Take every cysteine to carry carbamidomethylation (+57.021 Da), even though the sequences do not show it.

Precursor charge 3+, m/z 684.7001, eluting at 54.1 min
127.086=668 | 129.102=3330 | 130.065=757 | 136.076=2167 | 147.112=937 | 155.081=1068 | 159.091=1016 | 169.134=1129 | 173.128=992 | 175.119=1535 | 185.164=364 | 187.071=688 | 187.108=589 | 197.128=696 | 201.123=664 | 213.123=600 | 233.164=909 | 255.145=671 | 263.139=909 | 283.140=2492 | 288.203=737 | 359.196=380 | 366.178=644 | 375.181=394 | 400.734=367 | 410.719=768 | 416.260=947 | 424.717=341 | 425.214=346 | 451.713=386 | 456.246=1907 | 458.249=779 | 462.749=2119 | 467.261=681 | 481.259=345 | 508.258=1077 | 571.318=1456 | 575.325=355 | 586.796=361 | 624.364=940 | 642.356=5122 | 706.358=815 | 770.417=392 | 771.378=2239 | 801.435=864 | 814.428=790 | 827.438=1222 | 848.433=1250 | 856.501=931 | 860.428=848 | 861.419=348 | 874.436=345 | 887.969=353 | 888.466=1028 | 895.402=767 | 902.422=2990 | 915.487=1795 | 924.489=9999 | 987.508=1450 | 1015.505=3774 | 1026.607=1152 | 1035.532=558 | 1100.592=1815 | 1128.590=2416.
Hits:
#1 SRPGMLEMLLPGQPEAVAR - secure
Intensity explained: 52%
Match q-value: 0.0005
Organism: Homo sapiens
Residues whose order the peaks leave open: S1-E7, P14-E15, A16-A18
Identified fragments: {"127.086": "internal-PG-CO", "155.081": "internal-PG", "175.119": "y1", "283.140": "internal-PGQ", "416.260": "y4", "451.713": "b8++", "462.749": "y9++", "508.258": "b9++", "642.356": "y6", "770.417": "y7", "771.378": "b7", "827.438": "y8", "902.422": "b8", "924.489": "y9", "987.508": "a9", "1015.505": "b9", "1100.592": "a10", "1128.590": "b10"}

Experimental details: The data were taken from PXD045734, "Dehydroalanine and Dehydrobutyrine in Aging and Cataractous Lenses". Sampled organism(s): Homo sapiens. Proteins were digested with trypsin. MS instrument: Q Exactive | fragmentation: HCD.